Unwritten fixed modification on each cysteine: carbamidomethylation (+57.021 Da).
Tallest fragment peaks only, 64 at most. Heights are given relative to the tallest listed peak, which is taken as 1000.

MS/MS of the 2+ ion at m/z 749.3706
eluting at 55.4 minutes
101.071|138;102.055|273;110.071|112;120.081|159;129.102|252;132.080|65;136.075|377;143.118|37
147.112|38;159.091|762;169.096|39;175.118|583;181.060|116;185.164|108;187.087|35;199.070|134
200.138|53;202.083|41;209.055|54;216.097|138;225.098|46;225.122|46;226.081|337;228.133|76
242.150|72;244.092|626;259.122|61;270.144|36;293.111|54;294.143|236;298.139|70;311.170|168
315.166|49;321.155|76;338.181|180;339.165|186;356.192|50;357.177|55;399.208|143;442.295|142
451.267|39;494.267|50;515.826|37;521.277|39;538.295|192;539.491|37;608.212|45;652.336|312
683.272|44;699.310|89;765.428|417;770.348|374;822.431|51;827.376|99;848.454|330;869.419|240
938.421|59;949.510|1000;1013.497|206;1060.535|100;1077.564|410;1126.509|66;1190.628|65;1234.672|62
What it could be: {"ENLQTM(+15.99)LNSLYR": "99%"}
Elemental formula: C63H104N18O22S
Calculated mass: 1496.7293 Da
Explained intensity: 57%
Bonds covered: 9 of 11
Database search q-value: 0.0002
Protein match: Uncharacterized protein (HMPREF9195_01359, A0AA87TGH2)
Position in protein: 16-27
Labelled peaks: y1 at 175.12 | y2 at 338.18 | y3 at 451.27 | y4 at 538.30 | y5 at 652.34 | y6 at 765.43 | y8 at 1013.50 | b2 at 244.09 | b3 at 357.18 | y2-17 at 321.16 | y4-17 at 521.28 | y7-64 at 848.45 | y8-64 at 949.51 | y9-64 at 1077.56 | b2-18 at 226.08 | b3-18 at 339.17 | a1 at 102.06 | a2 at 216.10 | int(LNS) at 315.17 | int(NLQ) at 356.19 | imm. Q at 101.07 | imm. Y at 136.08

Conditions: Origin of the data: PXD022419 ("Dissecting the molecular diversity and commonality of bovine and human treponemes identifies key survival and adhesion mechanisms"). The sample: material: cell pellet. Cleavage enzyme: trypsin. Instrument of acquisition: Q Exactive.